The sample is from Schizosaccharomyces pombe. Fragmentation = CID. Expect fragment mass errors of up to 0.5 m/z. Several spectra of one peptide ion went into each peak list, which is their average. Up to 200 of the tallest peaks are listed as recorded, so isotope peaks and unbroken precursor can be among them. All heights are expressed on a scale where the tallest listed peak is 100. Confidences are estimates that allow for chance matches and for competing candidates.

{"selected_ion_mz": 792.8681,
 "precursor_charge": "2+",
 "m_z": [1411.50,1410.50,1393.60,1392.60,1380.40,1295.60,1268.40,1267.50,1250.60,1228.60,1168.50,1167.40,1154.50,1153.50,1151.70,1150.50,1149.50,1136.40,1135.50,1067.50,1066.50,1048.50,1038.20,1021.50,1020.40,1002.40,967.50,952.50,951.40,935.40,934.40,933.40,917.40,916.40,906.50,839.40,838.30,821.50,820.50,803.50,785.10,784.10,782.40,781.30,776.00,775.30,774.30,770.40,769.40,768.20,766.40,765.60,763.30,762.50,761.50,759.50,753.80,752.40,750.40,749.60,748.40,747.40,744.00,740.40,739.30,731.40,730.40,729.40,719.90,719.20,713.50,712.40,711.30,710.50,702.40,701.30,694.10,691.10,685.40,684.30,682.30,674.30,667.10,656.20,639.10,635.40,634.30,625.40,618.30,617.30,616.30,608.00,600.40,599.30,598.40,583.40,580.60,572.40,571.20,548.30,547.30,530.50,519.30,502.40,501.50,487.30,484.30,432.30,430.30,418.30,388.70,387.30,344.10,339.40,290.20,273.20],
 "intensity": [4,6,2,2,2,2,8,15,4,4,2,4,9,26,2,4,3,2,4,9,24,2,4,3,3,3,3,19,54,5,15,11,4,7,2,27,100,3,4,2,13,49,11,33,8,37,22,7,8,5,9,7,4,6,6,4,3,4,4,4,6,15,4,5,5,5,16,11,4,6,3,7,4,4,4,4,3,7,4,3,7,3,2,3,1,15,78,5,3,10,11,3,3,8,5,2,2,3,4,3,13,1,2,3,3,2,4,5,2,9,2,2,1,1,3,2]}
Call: FGLNSDLGFSEQDR [0.99]
Modified residues: none
Chemical formula: C68H101N19O25
Monoisotopic mass: 1583.7216 Da
Matched intensity: 62%
Backbone bonds with an ion: 9 of 13
Stretches of unproven order: F1-L3, F9-S10, D13-R14
Identified fragments: y7 at 838.30, y5 or b6 at 634.30, y8 at 951.40, precursor-H2O++ at 784.10, y6 at 781.30, y7 M+1 at 839.40, y10 at 1153.50, y9 at 1066.50, y8 M+1 at 952.50, b7-NH3 at 730.40, b7 at 747.40, b9-NH3 or y8-NH3 at 934.40, y11 at 1267.50, y4 at 547.30, y6 M+1 at 782.40, b7-H2O at 729.40, b9-H2O or y8-H2O at 933.40, b6-H2O or y5-H2O at 616.30, y10 M+1 at 1154.50, y3 at 418.30, y9 M+1 at 1067.50, y11 M+1 at 1268.40, b7 M+1 at 748.40, b7-NH3 M+1 at 731.40, b4 at 432.30, y10-H2O at 1135.50, y11-NH3 at 1250.60, b11-NH3 at 1150.50, b10-H2O at 1020.40, y4 M+1 at 548.30, b11-H2O at 1149.50, b12 at 1295.60, b13-NH3 at 1393.60, y9-H2O at 1048.50, b5 at 519.30, y2-NH3 at 273.20, b11-NH3 M+1 at 1151.70, b13-H2O at 1392.60